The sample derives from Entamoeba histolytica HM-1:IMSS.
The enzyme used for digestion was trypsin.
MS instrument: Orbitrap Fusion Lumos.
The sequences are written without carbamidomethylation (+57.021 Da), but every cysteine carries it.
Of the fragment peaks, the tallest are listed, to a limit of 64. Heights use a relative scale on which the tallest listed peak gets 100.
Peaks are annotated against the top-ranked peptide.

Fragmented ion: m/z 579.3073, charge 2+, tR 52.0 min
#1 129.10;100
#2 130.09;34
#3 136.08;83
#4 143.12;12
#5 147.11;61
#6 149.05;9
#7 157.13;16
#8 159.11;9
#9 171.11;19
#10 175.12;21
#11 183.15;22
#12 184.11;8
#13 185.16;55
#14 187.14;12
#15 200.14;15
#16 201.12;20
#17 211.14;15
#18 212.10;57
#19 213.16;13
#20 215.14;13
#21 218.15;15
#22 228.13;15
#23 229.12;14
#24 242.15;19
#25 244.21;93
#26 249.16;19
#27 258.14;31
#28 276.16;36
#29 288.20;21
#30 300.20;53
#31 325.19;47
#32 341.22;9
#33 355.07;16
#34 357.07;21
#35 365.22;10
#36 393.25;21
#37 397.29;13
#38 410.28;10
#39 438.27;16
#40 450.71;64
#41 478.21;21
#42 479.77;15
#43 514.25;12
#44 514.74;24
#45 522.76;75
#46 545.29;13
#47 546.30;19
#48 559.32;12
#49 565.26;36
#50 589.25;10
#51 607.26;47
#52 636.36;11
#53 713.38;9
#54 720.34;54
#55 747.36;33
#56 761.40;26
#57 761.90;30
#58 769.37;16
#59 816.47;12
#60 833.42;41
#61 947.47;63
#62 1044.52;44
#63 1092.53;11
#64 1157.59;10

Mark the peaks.
y1 at 147.11, y2 at 276.16, y4 at 478.21, y5 at 607.26, y6 at 720.34, y7 at 833.42, y8 at 947.47, y9 at 1044.52, y9²⁺ at 522.76, b2 at 211.14, b3 at 325.19, b4 at 438.27, y1-H2O at 129.10, y1-NH3 at 130.09, y2-H2O at 258.14, y5-H2O at 589.25, y9-NH3²⁺ at 514.25, a2 at 183.15, a4 at 410.28, int(NLI) at 341.22

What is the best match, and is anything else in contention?
IPNLIESDEK (0.99)

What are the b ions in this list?
b2, b3 and b4.

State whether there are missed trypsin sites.
None were missed.

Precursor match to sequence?
Taking 579.3061 as the calculated m/z, the error equals +2.1 ppm.